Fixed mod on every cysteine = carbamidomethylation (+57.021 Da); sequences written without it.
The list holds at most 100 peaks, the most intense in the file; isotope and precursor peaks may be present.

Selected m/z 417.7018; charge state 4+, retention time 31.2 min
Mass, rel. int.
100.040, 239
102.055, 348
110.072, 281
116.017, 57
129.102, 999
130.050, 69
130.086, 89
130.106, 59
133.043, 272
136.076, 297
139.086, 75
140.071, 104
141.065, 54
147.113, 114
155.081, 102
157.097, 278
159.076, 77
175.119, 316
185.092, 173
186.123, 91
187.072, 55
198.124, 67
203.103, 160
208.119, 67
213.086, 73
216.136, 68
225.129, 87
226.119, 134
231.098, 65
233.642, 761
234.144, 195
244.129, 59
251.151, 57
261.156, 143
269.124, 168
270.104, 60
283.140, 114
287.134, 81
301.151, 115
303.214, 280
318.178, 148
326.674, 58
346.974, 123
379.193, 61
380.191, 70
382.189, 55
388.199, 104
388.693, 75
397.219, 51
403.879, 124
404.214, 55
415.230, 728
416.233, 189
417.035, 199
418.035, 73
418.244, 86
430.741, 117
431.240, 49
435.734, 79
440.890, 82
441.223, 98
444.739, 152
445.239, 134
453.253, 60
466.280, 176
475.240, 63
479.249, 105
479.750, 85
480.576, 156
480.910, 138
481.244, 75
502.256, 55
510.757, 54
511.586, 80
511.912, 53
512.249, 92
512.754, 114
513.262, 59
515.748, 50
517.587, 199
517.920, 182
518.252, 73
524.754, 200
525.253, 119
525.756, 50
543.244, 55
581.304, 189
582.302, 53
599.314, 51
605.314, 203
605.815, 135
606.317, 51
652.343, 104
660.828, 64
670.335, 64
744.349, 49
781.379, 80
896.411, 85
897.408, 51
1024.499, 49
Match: (+42.01)-GETEGKKDEADYKR (confidence 99%)
Mods: acetylation on the N-terminus | Calculated mass: 1666.7798 Da | Precursor error: -1.0 ppm | Share of listed intensity explained: 34% | Bonds covered: 11 of 13 | Organism: Homo sapiens | Measured neutral mass: 1666.778 Da | Residues the ladder does not order: T3-E4, G5-K6
Peak annotations: b1 = 100.040; E immonium = 102.055; Y immonium = 136.076; y1 = 175.119; y3-NH3++ = 225.129; y3++ = 233.642; y3++ isotope = 234.144; y2 = 303.214; y5++ = 326.674; y6-H2O++ = 382.189; y10+++ = 403.879; y10+++ isotope = 404.214; y3 = 466.280; y12+++ = 480.576; y12+++ isotope = 480.910; y12+++ 2nd isotope = 481.244; y8++ = 512.754; y4 = 581.304; y4 isotope = 582.302; y10++ = 605.314; y10++ isotope = 605.815; y10++ 2nd isotope = 606.317; y5 = 652.343; y11-H2O++ = 660.828; y6 = 781.379; y7 = 896.411; y7 isotope = 897.408; y8 = 1024.499

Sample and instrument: Sampled organism(s): Homo sapiens. Conditions of this sample: material: ejaculated spermatozoa. The proteins underwent trypsin digestion. Fragment ions were generated by HCD.